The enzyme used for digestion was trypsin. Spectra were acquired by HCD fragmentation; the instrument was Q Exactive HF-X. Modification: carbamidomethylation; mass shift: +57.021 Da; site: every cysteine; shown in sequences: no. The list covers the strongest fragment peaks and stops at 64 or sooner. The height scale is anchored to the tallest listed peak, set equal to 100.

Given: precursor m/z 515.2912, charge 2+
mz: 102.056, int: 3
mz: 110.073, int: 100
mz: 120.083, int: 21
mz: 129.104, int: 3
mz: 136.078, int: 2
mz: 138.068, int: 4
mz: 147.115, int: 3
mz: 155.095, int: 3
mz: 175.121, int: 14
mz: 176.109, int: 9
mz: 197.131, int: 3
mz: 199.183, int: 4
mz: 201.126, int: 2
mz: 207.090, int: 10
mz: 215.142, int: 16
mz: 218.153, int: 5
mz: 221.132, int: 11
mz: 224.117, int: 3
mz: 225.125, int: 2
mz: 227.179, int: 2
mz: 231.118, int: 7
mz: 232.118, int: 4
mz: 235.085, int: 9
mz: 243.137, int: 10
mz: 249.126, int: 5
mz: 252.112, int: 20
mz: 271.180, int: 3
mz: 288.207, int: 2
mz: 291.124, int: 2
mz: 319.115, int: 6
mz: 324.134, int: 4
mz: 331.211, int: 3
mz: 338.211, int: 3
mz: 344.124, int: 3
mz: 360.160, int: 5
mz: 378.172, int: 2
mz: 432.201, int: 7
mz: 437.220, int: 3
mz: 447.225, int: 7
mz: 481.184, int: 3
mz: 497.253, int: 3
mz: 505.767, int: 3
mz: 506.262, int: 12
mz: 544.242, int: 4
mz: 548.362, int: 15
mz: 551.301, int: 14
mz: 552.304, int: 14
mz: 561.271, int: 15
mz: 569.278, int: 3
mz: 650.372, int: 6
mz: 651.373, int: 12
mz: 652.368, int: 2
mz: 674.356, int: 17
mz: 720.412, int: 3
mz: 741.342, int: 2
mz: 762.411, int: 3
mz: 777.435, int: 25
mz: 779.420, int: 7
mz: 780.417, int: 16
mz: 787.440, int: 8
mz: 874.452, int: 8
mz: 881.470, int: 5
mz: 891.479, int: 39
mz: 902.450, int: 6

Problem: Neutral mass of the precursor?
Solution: Evaluating 2 × (m/z − 1.00728) gives 1028.568 Da.

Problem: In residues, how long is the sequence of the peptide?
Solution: 10 amino acid residues.

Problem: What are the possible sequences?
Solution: ELILNGGDAK (confidence 0.99)

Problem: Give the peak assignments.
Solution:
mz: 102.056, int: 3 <a1>
mz: 110.073, int: 100 <none>
mz: 120.083, int: 21 <none>
mz: 129.104, int: 3 <y1-H2O>
mz: 136.078, int: 2 <none>
mz: 138.068, int: 4 <none>
mz: 147.115, int: 3 <y1>
mz: 155.095, int: 3 <none>
mz: 175.121, int: 14 <none>
mz: 176.109, int: 9 <none>
mz: 197.131, int: 3 <none>
mz: 199.183, int: 4 <none>
mz: 201.126, int: 2 <y2-NH3>
mz: 207.090, int: 10 <none>
mz: 215.142, int: 16 <a2>
mz: 218.153, int: 5 <y2>
mz: 221.132, int: 11 <none>
mz: 224.117, int: 3 <y5(2+)>
mz: 225.125, int: 2 <b2-H2O>
mz: 227.179, int: 2 <none>
mz: 231.118, int: 7 <none>
mz: 232.118, int: 4 <none>
mz: 235.085, int: 9 <none>
mz: 243.137, int: 10 <b2>
mz: 249.126, int: 5 <none>
mz: 252.112, int: 20 <none>
mz: 271.180, int: 3 <none>
mz: 288.207, int: 2 <none>
mz: 291.124, int: 2 <none>
mz: 319.115, int: 6 <none>
mz: 324.134, int: 4 <none>
mz: 331.211, int: 3 <none>
mz: 338.211, int: 3 <b3-H2O>
mz: 344.124, int: 3 <none>
mz: 360.160, int: 5 <none>
mz: 378.172, int: 2 <none>
mz: 432.201, int: 7 <none>
mz: 437.220, int: 3 <none>
mz: 447.225, int: 7 <y5>
mz: 481.184, int: 3 <none>
mz: 497.253, int: 3 <none>
mz: 505.767, int: 3 <none>
mz: 506.262, int: 12 <none>
mz: 544.242, int: 4 <y6-NH3>
mz: 548.362, int: 15 <none>
mz: 551.301, int: 14 <none>
mz: 552.304, int: 14 <none>
mz: 561.271, int: 15 <y6>
mz: 569.278, int: 3 <none>
mz: 650.372, int: 6 <none>
mz: 651.373, int: 12 <none>
mz: 652.368, int: 2 <none>
mz: 674.356, int: 17 <y7>
mz: 720.412, int: 3 <none>
mz: 741.342, int: 2 <none>
mz: 762.411, int: 3 <none>
mz: 777.435, int: 25 <none>
mz: 779.420, int: 7 <none>
mz: 780.417, int: 16 <none>
mz: 787.440, int: 8 <y8>
mz: 874.452, int: 8 <none>
mz: 881.470, int: 5 <none>
mz: 891.479, int: 39 <none>
mz: 902.450, int: 6 <none>
Apparently also in the isolation window: FTEVGYVGR [z=2] - y1 175.121, b2 249.126, y3 331.211, b3 378.172, y5 551.301, y6 650.372